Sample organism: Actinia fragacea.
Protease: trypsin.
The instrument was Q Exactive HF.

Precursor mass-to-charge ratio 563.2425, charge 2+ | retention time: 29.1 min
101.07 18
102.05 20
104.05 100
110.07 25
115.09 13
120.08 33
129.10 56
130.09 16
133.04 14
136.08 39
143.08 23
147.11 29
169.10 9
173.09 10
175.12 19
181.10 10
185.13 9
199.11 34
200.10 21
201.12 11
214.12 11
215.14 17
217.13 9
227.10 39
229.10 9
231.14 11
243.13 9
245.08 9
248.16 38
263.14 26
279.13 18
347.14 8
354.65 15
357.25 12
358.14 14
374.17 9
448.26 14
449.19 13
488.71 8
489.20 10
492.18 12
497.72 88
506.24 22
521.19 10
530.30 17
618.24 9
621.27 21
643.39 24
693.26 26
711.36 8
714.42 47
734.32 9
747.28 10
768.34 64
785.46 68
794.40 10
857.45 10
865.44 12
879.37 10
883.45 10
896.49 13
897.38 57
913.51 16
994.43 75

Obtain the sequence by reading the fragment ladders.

The precursor ion at m/z 563.2425 carries charge 2+, so its neutral mass is 1124.470 Da.

y series | from C-terminus | start H2O + H+ (19.018):
y1 147.11: +128.09 = K
y2 248.16: +101.05 = T
y4 506.24: +258.08 = a gap consistent with E + E
y5 621.27: +115.03 = D
y6 768.34: +147.07 = F
y7 897.38: +129.04 = E
y8 994.43: +97.05 = P
From the end of the y ladder to the whole peptide (MH+): 131.05 = M

Start at 1.007 (a proton) and follow the b series from the N-terminus:
b2 229.10: +228.09 = perhaps D + L/I, or E + V, or M + P, or N + N (order unknown)
b3 358.14: +129.04 = E

Putting the steps together: MPEFD<gap 258.08>TK. This is not a full sequence.

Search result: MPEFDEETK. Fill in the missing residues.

- EE: calculated 258.085, observed 258.08
The peptide's calculated mass is 1124.470 Da.

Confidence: firm
Annotated peaks: {"104.05": "Imm-M", "497.72": "y8++", "994.43": "y8+", "768.34": "y6+", "897.38": "y7+", "129.10": "y1-H2O+", "227.10": "internal-PE", "248.16": "y2+", "199.11": "internal-PE-CO", "120.08": "Imm-F", "147.11": "y1+", "506.24": "y4+", "621.27": "y5+", "102.05": "Imm-E", "130.09": "y1-NH3+", "358.14": "b3+", "449.19": "y7++", "747.28": "internal-PEFDEE", "489.20": "internal-PEFD", "879.37": "y7-H2O+", "521.19": "internal-EFDE", "374.17": "internal-PEF", "245.08": "internal-DE", "229.10": "b2+", "618.24": "internal-PEFDE", "488.71": "y8-H2O++"}